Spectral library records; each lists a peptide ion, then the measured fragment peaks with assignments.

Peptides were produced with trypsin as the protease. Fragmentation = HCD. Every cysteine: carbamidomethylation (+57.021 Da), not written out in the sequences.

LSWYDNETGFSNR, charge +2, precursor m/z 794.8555
#1 141.102/0.05
#2 147.112/0.04
#3 159.091/1.00 Imm-W
#4 169.097/0.07
#5 175.119/0.09 y1+
#6 201.122/0.05 b2+
#7 216.097/0.05
#8 244.095/0.04
#9 246.121/0.05 int SW-CO
#10 248.350/0.04
#11 249.370/0.04
#12 251.104/0.07
#13 255.147/0.05
#14 256.109/0.05 int SW-H2O
#15 274.119/0.18 int SW
#16 305.128/0.06
#17 322.155/0.20
#18 369.193/0.22 b3-H2O+
#19 376.191/0.11 y3+
#20 412.181/0.08
#21 523.268/0.06 y4+
#22 561.481/0.05
#23 569.216/0.06
#24 580.281/0.36 y5+
#25 655.321/0.07
#26 681.332/0.37 y6+
#27 706.302/0.10
#28 759.363/0.24
#29 759.689/0.39
#30 760.023/0.17
#31 792.358/0.06 y7-H2O+
#32 810.375/0.10 y7+
#33 819.382/0.11
#34 878.470/0.45
#35 924.408/0.47 y8+
#36 1022.417/0.10 y9-NH3+
#37 1039.438/0.67 y9+
#38 1202.503/0.76 y10+
#39 1289.624/0.07
#40 1447.421/0.06
Reliability: 99%

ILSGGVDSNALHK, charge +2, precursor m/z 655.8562
#1 147.113/0.06 y1+
#2 151.085/0.07
#3 169.097/0.10
#4 170.081/0.05
#5 171.113/0.07
#6 199.180/0.77 a2+
#7 201.123/0.05 int LS
#8 216.097/0.08
#9 226.081/0.05
#10 227.174/0.36 b2+
#11 229.117/0.30
#12 243.093/0.05
#13 244.092/0.31
#14 266.160/0.07 y2-H2O+
#15 284.171/0.23 y2+
#16 285.154/0.08
#17 301.150/0.05 int SGGV
#18 354.126/0.23
#19 397.254/0.06 y3+
#20 414.196/0.06
#21 468.171/0.07
#22 471.210/0.08
#23 486.182/0.17
#24 528.278/0.05
#25 542.773/0.18 y11++
#26 599.814/0.05
#27 637.294/0.05
#28 669.364/0.16 y6+
#29 674.115/0.05
#30 784.396/0.36 y7+
#31 883.471/0.07 y8+
#32 938.421/0.06
#33 940.495/0.07 y9+
#34 941.476/0.06
#35 997.497/0.29 y10+
#36 998.517/0.14
#37 1066.547/0.07
#38 1084.532/1.00 y11+
#39 1198.643/0.06
#40 1317.646/0.06
Reliability: 99%